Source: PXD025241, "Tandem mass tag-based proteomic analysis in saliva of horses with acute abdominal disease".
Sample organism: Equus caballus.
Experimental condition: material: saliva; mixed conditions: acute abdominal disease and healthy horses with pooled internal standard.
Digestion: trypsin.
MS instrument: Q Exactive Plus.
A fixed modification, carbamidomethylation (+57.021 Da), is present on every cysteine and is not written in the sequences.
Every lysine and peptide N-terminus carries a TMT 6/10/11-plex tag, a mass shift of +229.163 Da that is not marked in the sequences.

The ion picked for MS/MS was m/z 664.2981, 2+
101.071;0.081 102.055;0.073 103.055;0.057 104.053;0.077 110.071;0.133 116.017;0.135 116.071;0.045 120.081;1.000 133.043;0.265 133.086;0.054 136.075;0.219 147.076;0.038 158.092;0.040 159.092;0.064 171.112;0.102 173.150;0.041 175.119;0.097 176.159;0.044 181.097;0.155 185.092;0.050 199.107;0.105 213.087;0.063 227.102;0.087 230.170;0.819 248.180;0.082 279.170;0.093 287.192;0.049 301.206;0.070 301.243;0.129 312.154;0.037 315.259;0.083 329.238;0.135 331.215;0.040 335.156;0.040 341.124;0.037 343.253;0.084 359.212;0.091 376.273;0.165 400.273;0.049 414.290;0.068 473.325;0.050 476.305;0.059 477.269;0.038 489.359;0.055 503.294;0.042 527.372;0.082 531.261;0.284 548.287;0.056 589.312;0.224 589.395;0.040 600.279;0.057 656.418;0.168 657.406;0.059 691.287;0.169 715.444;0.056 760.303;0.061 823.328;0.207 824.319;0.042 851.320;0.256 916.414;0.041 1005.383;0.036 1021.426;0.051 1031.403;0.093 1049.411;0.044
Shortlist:
1. EGDCCPTFL (95%)
Calculated monoisotopic mass: 1326.5787 Da
Mass error: +2.2 ppm
Intensity explained: 48%
Cleavages seen: 5 of 8
Protein: Mucin 5AC, oligomeric mucus/gel-forming (A0A9L0SP35)
Position in protein: 1267-1275
Organism: Equus caballus
Specificity: one end was not made by the enzyme
What each peak is:
279.17: y2
477.27: y4
359.21: b1
531.26: b3
691.29: b4
851.32: b5
1049.41: b7
1031.40: b7-H2O
331.22: a1
823.33: a5
1021.43: a7
102.06: E immonium
120.08: F immonium
133.04: C(cam) immonium
230.17: intact tag